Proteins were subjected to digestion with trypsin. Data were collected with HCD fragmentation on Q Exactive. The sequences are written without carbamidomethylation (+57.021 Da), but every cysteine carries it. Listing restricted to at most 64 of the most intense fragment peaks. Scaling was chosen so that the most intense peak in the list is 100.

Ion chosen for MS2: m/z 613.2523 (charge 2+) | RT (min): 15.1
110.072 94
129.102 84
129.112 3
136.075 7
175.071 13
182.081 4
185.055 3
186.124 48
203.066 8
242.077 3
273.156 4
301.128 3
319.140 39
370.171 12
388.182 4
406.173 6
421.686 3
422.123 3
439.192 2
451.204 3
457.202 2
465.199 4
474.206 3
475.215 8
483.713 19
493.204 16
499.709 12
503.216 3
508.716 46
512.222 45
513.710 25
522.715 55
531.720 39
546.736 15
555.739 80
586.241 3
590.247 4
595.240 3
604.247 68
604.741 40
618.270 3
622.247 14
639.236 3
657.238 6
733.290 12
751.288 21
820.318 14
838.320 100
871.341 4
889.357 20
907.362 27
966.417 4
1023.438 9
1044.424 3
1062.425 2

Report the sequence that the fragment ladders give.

Precursor (2+) at m/z 613.2523: neutral mass 1224.490 Da.

y-ion series, C-terminus onward, starting at 19.018 (water plus a proton):
y1 182.081: +163.063 = Y
y2 319.140: +137.059 = H
y3 406.173: +87.033 = S
y4 493.204: +87.031 = S
y5 622.247: +129.043 = E
y6 751.288: +129.041 = E
y7 838.320: +87.032 = S
y8 966.417: +128.097 = K
y9 1023.438: +57.021 = G
Gap from the last y ion to MH+: 202.06 = a gap that fits A + M, or D + S (order open)

b ions, from the N-terminus, starting at a proton (1.007):
b2 203.066: +202.059 = a gap that fits A + M, or D + S (order open)
b4 388.182: +185.116 = a gap that fits G + K (order open)
b5 475.215: +87.033 = S
b(n) 907.362: +432.147 = an unread stretch
b(n) 1044.424: +137.062 = H
Between the last b ion and the whole peptide (MH+ - H2O): 163.06 = Y

Sequence with mass gaps: {202.059}GKSEESSHY.

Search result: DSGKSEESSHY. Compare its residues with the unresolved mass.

DS accounts for the 202.059 gap (calc. 202.059).
Its calculated mass is 1224.489 Da, and the precursor gives 1224.490.

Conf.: 0.99
Labelled peaks: y7 = 838.320; imm(H) = 110.072; y10^2 = 555.739; b10^2 = 522.715; internal-GK = 186.124; y9^2 = 512.222; precursor-NH3^2 = 604.741; y2 = 319.140; b9 = 907.362; b10-H2O^2 = 513.710; y6 = 751.288; b9-H2O = 889.357; y8^2 = 483.713; y4 = 493.204; y10-H2O^2 = 546.736; y5 = 622.247; a2 = 175.071; b4-H2O = 370.171; y9 = 1023.438; b5 = 475.215; b2 = 203.066; imm(Y) = 136.075; y3 = 406.173; y8 = 966.417; internal-SGK = 273.156; y1 = 182.081; b4 = 388.182; y2-H2O = 301.128; b10 = 1044.424; y9-H2O^2 = 503.216; b2-H2O = 185.055; b3-H2O = 242.077; b6-H2O = 586.241; b5-H2O = 457.202